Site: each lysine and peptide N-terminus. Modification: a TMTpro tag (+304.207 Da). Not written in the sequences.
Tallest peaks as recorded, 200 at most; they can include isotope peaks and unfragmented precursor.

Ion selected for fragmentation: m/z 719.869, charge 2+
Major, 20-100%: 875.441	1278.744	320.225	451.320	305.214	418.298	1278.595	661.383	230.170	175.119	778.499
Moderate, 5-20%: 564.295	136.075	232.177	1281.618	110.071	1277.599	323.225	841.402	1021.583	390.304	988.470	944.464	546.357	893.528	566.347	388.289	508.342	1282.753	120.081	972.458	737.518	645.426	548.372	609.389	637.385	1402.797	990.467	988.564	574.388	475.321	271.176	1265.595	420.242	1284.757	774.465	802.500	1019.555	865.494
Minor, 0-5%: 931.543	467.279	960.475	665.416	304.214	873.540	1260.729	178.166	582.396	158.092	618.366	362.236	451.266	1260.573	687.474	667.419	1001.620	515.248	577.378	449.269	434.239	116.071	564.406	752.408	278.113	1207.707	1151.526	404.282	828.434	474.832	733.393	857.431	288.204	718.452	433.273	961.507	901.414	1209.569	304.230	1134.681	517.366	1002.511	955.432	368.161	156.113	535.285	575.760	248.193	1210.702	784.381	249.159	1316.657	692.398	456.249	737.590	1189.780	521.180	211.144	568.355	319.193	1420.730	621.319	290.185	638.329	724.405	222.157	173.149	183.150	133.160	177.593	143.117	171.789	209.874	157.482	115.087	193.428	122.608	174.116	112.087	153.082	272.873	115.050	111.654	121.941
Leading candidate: GSN(deam)GYGFYLR [99%]
Modified residues: deamidation on N3
Backbone bonds with an ion: 9 of 9
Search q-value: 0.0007
Assigned peaks: 175.119 [y1], 288.204 [y2], 451.266 [y3], 875.441 [y7], 990.467 [y8], 362.236 [b1], 449.269 [b2], 564.295 [b3], 621.319 [b4], 784.381 [b5], 841.402 [b6], 988.470 [b7], 1151.526 [b8], 158.092 [y1-17], 271.176 [y2-17], 434.239 [y3-17], 638.329 [y5-17], 960.475 [a7], 278.113 [internal GYG], 368.161 [internal YGF], 112.087 [Imm-R-17], 120.081 [Imm-F], 136.075 [Imm-Y], 305.214 [tag ion]

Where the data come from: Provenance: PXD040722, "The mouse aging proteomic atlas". The sample was sourced from Mus musculus. The sample: strain: C57BL/6J; genotype: wild type; mixed in run: ages 6, 15, 24 and 30 months. Protein cleavage by trypsin. Measured on Orbitrap Fusion Lumos.